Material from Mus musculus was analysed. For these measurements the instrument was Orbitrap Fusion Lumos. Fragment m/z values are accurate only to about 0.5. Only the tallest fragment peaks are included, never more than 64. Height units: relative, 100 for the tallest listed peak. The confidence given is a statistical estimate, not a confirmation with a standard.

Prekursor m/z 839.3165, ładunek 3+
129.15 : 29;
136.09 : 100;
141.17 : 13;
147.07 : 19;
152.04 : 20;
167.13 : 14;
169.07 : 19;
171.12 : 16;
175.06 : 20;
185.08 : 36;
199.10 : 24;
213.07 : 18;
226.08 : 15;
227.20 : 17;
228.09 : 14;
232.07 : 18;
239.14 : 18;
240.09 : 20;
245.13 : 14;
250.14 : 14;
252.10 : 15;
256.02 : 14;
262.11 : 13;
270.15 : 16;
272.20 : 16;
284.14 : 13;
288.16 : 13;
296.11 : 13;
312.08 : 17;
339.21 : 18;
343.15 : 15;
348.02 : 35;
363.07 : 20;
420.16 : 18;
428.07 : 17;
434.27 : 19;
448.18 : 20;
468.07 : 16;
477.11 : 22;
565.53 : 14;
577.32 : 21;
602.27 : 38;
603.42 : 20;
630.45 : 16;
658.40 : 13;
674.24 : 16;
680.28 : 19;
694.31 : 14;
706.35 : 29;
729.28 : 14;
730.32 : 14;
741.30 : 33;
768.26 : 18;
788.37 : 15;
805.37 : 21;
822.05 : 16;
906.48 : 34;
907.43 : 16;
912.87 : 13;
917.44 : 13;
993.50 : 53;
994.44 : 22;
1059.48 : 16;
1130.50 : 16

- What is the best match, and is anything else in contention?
    DPGS[Phospho]ENEFADDEHSTVEESEGR, probability 0.98

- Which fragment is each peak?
  175.06 [y1] | 232.07 [y2] | 448.18 [y4] | 577.32 [y5] | 706.35 [y6] | 805.37 [y7] | 906.48 [y8] | 993.50 [y9] | 1130.50 [y10] | 630.45 [y11²⁺] | 213.07 [b2] | 270.15 [b3] | 680.28 [b6] | 788.37 [y7-NH3] | 252.10 [b3-H2O] | 339.21 [b4-H3PO4] | 185.08 [a2] | 907.43 [y8 iso1] | 994.44 [y9 iso1]